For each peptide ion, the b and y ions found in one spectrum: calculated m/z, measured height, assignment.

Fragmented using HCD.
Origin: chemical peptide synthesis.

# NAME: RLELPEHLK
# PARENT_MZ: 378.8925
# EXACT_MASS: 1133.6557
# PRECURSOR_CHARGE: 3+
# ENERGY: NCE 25
[147.113:4] (y1)
[199.132:2] (y3(2+))
[200.121:2] (b3(2+))
[260.197:4] (y2)
[270.192:12] (b2)
[312.179:39] (y5(2+))
[368.721:2] (y6(2+))
[397.256:12] (y3)
[399.235:100] (b3)
[438.240:5] (b7(2+))
[512.319:32] (b4)
[526.298:11] (y4)
[623.351:48] (y5)
[738.414:3] (b6)

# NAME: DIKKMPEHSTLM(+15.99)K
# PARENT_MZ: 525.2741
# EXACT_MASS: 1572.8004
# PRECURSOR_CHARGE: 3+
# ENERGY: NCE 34
[147.113:100] (y1)
[229.118:16] (b2)
[294.148:16] (y2)
[357.213:3] (b3)
[366.689:24] (y6(2+))
[407.232:8] (y3)
[479.737:30] (y8(2+))
[485.308:5] (b4)
[490.255:22] (b8(2+))
[508.280:11] (y4)
[533.771:5] (b9(2+))
[545.257:27] (y9(2+))
[584.295:14] (b10(2+))
[595.312:41] (y5)
[609.305:46] (y10(2+))
[616.349:16] (b5)
[640.837:16] (b11(2+))
[673.352:54] (y11(2+))
[714.355:11] (b12(2+))
[732.371:14] (y6)
[958.466:19] (y8)

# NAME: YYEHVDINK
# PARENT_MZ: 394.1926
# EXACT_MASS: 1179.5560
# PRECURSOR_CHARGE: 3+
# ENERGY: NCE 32
[147.113:44] (y1)
[261.156:62] (y2)
[297.121:2] (b4(2+))
[327.134:4] (b2)
[363.201:100] (y6(2+))
[374.240:34] (y3)
[404.169:2] (b6(2+))
[427.722:17] (y7(2+))
[489.267:52] (y4)
[509.254:21] (y8(2+))
[588.335:43] (y5)
[593.235:3] (b4)
[692.304:2] (b5)
[725.394:25] (y6)
[807.331:5] (b6)
[854.437:6] (y7)

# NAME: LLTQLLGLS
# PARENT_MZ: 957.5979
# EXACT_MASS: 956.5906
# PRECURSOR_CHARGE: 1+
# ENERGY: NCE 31
[227.175:51] (b2)
[328.223:12] (b3)
[456.282:100] (b4)
[569.366:70] (b5)
[682.450:9] (b6)
[739.471:30] (b7)
[852.555:7] (b8)

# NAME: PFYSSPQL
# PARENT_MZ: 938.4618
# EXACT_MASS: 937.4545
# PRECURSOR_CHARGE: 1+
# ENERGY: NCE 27
[245.128:26] (b2)
[260.160:5] (y2)
[357.213:100] (y3)
[408.192:18] (b3)
[444.245:15] (y4)
[495.224:10] (b4)
[531.277:3] (y5)
[582.256:20] (b5)
[679.309:6] (b6)
[694.341:6] (y6)
[807.367:8] (b7)

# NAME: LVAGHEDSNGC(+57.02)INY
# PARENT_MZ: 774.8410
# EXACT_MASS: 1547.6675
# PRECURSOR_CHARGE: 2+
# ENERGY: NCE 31
[182.081:32] (y1)
[213.160:52] (b2)
[284.197:5] (b3)
[296.124:100] (y2)
[409.208:10] (y3)
[462.215:7] (b9(2+))
[478.277:18] (b5)
[490.725:44] (b10(2+))
[569.239:2] (y4)
[570.741:10] (b11(2+))
[607.320:21] (b6)
[627.283:1] (b12(2+))
[722.347:21] (b7)
[809.379:15] (b8)
[923.422:22] (b9)
[980.443:46] (b10)
[1140.474:89] (b11)
[1253.558:27] (b12)
[1336.522:3] (y12)
[1367.601:4] (b13)

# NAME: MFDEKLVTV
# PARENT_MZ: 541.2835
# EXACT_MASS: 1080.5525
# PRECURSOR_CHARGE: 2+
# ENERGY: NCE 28
[118.086:28] (y1)
[219.134:92] (y2)
[279.116:42] (b2)
[318.202:2] (y3)
[394.143:12] (b3)
[431.286:2] (y4)
[432.220:2] (b7(2+))
[475.763:5] (y8(2+))
[482.744:7] (b8(2+))
[523.186:10] (b4)
[559.381:12] (y5)
[651.281:12] (b5)
[688.424:21] (y6)
[764.365:33] (b6)
[803.451:100] (y7)
[863.433:52] (b7)
[950.519:55] (y8)
[964.481:20] (b8)

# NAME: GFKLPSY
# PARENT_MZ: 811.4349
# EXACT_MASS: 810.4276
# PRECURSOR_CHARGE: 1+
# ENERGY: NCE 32
[205.097:3] (b2)
[269.113:6] (y2)
[333.192:16] (b3)
[366.166:36] (y3)
[446.276:100] (b4)
[479.250:10] (y4)
[543.329:2] (b5)
[607.345:2] (y5)

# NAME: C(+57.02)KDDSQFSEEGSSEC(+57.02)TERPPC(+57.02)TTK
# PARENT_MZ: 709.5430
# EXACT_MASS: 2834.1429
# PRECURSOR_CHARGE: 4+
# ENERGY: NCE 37
[147.113:29] (y1)
[248.160:21] (y2)
[289.133:11] (b2)
[303.613:3] (b5(2+))
[349.208:14] (y3)
[367.642:13] (b6(2+))
[404.160:13] (b3)
[509.239:4] (y4)
[519.187:19] (b4)
[545.271:5] (y9(2+))
[606.219:13] (b5)
[625.287:28] (y10(2+))
[689.808:28] (y11(2+))
[703.344:91] (y6)
[733.324:35] (y12(2+))
[734.277:60] (b6)
[776.840:32] (y13(2+))
[805.351:100] (y14(2+))
[859.445:25] (y7)
[869.872:47] (y15(2+))
[881.346:16] (b7)
[934.393:21] (y16(2+))
[977.909:22] (y17(2+))
[988.488:20] (y8)
[1051.444:6] (y18(2+))
[1089.536:31] (y9)
[1097.420:4] (b9)
[1249.566:30] (y10)
[1378.609:12] (y11)
[1465.641:12] (y12)

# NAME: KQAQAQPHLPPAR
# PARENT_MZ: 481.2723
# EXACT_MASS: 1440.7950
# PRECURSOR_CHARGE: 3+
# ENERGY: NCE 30
[110.071:14] (Imm-H)
[175.119:18] (y1)
[220.634:3] (y4(2+))
[343.209:5] (y3)
[345.706:5] (y6(2+))
[394.232:15] (y7(2+))
[440.262:100] (y4)
[445.236:41] (b8(2+))
[493.780:5] (y9(2+))
[501.778:8] (b9(2+))
[527.294:3] (b5)
[553.346:27] (y5)
[593.328:21] (y11(2+))
[655.352:12] (b6)
[657.357:10] (y12(2+))
[690.405:9] (y6)
[752.405:8] (b7)
[787.457:35] (y7)
[986.553:3] (y9)

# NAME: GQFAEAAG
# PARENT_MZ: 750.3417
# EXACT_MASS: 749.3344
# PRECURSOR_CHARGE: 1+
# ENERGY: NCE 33
[147.076:12] (y2)
[186.087:100] (b2)
[218.114:8] (y3)
[333.156:67] (b3)
[404.193:21] (b4)
[533.235:7] (b5)
[604.273:14] (b6)
[675.310:9] (b7)

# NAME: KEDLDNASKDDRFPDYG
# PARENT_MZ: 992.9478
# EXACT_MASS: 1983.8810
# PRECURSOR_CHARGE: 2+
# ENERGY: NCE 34
[239.103:12] (y2)
[258.145:16] (b2)
[373.172:45] (b3)
[451.182:36] (y4)
[486.256:17] (b4)
[556.754:2] (y9(2+))
[598.251:13] (y5)
[600.270:4] (y10(2+))
[601.283:46] (b5)
[635.789:3] (y11(2+))
[692.810:7] (y12(2+))
[694.326:8] (b12(2+))
[715.326:8] (b6)
[750.323:9] (y13(2+))
[754.352:67] (y6)
[767.860:7] (b13(2+))
[786.363:15] (b7)
[806.866:13] (y14(2+))
[816.387:4] (b14(2+))
[864.379:22] (y15(2+))
[869.379:100] (y7)
[873.395:5] (b8)
[873.900:52] (b15(2+))
[928.900:9] (y16(2+))
[955.432:10] (b16(2+))
[984.406:70] (y8)
[1001.490:7] (b9)
[1112.501:21] (y9)
[1116.517:10] (b10)
[1199.533:50] (y10)
[1231.544:7] (b11)
[1270.570:28] (y11)
[1384.613:23] (y12)
[1499.640:6] (y13)